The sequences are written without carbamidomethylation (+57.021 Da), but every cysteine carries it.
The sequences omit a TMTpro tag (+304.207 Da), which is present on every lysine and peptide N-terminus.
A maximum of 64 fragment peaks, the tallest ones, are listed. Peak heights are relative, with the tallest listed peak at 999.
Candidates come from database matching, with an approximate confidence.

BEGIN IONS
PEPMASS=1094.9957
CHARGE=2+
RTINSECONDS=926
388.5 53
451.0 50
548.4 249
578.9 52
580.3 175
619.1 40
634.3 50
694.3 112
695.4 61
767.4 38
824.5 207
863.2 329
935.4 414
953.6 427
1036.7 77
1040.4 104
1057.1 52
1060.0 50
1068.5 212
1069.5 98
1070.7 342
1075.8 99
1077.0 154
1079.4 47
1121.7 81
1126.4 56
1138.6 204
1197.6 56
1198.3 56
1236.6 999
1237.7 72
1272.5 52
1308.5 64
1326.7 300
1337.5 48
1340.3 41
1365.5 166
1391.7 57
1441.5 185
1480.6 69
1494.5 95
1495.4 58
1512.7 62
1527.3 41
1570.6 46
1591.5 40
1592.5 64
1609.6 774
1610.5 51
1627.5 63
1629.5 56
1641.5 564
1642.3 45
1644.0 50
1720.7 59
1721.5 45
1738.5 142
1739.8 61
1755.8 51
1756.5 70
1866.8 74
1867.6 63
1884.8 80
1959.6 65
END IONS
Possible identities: {"QDAEDEEDEEDEK": "99%"}
Modified residues: only the fixed ones
Formula: C76[13C]14H139N17[15N]4O41
Monoisotopic mass: 2187.9788 Da
Intensity explained: 70%
Protein: Nuclear migration protein nudC (Nudc, O35685)
Location: 143-155
Species: Mus musculus
Precursor neutral mass: 2187.977 Da
Order not shown by the fragments: Q1-D2
Peaks accounted for: 1236.6 -> b8; 1609.6 -> b11; 1641.5 -> y11; 953.6 -> y5; 935.4 -> y5-H2O; 863.2 -> b5; 1326.7 -> y8; 548.4 -> b2; 1068.5 -> y6; 824.5 -> y4; 1441.5 -> y9; 580.3 -> y2; 1365.5 -> b9; 1738.5 -> b12; 1069.5 -> y6 13C; 1494.5 -> b10; 1121.7 -> b7; 1237.7 -> b8 13C; 1308.5 -> y8-H2O; 1592.5 -> b11-NH3; 1739.8 -> y12-NH3; 1720.7 -> b12-H2O; 1495.4 -> b10 13C; 1197.6 -> y7; 1610.5 -> b11 13C; 1337.5 -> a9; 1570.6 -> y10; 1591.5 -> b11-H2O; 619.1 -> b3

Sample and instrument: The sample analysed here came from Mus musculus. A TMTpro 16-plex reference sample built from liver proteomes of eight genetically divergent mouse strains serves as a standard to measure reporter-ion interference, using peptides carrying strain-specific missense variants. The same mixed standard was injected in triplicate with three acquisition methods (high-resolution MS2, SPS-MS3, real-time-search MS3), each with and without FAIMS ion mobility. Enzyme: trypsin. The fragmentation method was CID, and the measurements were made on Orbitrap Eclipse. Low-resolution MS/MS; allow 0.5 m/z on fragment masses.